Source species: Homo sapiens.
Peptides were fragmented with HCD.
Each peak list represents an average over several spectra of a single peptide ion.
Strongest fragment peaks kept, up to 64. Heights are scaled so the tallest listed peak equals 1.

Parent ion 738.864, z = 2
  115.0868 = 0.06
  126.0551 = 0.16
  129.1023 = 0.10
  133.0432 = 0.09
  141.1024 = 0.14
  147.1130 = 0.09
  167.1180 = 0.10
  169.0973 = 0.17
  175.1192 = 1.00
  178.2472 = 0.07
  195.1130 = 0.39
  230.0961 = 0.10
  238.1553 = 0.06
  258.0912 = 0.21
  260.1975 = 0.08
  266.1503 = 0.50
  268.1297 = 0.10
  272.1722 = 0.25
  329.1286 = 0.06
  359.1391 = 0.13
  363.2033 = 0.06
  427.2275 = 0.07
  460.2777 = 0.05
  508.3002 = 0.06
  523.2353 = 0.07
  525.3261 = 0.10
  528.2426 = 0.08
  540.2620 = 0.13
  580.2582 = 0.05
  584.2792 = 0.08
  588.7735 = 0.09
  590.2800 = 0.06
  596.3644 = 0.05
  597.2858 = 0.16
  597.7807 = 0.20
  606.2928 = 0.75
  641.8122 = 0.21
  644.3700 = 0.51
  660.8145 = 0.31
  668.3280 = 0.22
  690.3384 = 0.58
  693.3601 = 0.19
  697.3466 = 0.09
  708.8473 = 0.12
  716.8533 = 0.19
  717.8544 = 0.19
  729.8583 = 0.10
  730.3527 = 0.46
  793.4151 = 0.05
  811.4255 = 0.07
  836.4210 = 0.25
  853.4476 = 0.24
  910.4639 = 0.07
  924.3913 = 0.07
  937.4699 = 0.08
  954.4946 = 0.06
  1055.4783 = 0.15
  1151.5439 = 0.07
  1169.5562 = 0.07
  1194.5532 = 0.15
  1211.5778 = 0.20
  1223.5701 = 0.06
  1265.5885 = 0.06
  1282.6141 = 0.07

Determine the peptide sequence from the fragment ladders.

Taking the precursor at m/z 738.864 with its charge of 2+, we get a neutral mass of 1475.713 Da.

y series | from C-terminus | start H2O + H+ (19.018):
y1 175.1192: +156.1014 = R
y2 272.1722: +97.0530 = P
y4 525.3261: +253.1539 = perhaps P + R (order unknown)
y5 596.3644: +71.0383 = A
y7 853.4476: +257.0832 = perhaps E + Q (order unknown)
y8 954.4946: +101.0470 = T
y10 1211.5778: +257.0832 = perhaps E + Q (order unknown)
y11 1282.6141: +71.0363 = A
Step from the final y ion to the whole peptide (MH+): 194.11 = tentatively P + P

From the N-terminus, the b series, with one proton (1.007) as its origin:
b2 195.1130: +194.1057 = tentatively P + P
b3 266.1503: +71.0373 = A
b4 363.2033: +97.0530 = P
b 523.2353: +160.0320 = perhaps C + G (order unknown)

Combined: <gap 194.1057>AP<gap 160.0320>T<gap 257.0832>A<gap 253.1539>PR. These steps give only the mass of each gap.

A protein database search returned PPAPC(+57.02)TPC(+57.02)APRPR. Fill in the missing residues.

- PP: calculated 194.106, observed 194.1057
- C(+57.02): calculated 160.031, observed 160.0320
- PC(+57.02): calculated 257.083, observed 257.0832
- PR: calculated 253.154, observed 253.1539
Peptide mass: 1475.713 Da (calculated).

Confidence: confident
Assigned peaks: {"immonium C(cam)": 133.0432, "internal-PA-CO": 141.1024, "a2": 167.1180, "internal-PA": 169.0973, "y1": 175.1192, "b2": 195.1130, "internal-PC(+57.02)-CO": 230.0961, "a3": 238.1553, "internal-PC(+57.02)": 258.0912, "b3": 266.1503, "y2": 272.1722, "internal-APC(+57.02)": 329.1286, "internal-PC(+57.02)T": 359.1391, "b4": 363.2033, "y7 2+": 427.2275, "y4-NH3": 508.3002, "b5": 523.2353, "y4": 525.3261, "y5": 596.3644, "y10-H2O 2+": 597.2858, "y10-NH3 2+": 597.7807, "y10 2+": 606.2928, "y11 2+": 641.8122, "y12 2+": 690.3384, "p-H2O 2+": 729.8583, "p-NH3 2+": 730.3527, "y7-NH3": 836.4210, "y7": 853.4476, "y8-NH3": 937.4699, "y8": 954.4946, "y10-NH3": 1194.5532, "y10": 1211.5778, "y11-NH3": 1265.5885, "y11": 1282.6141}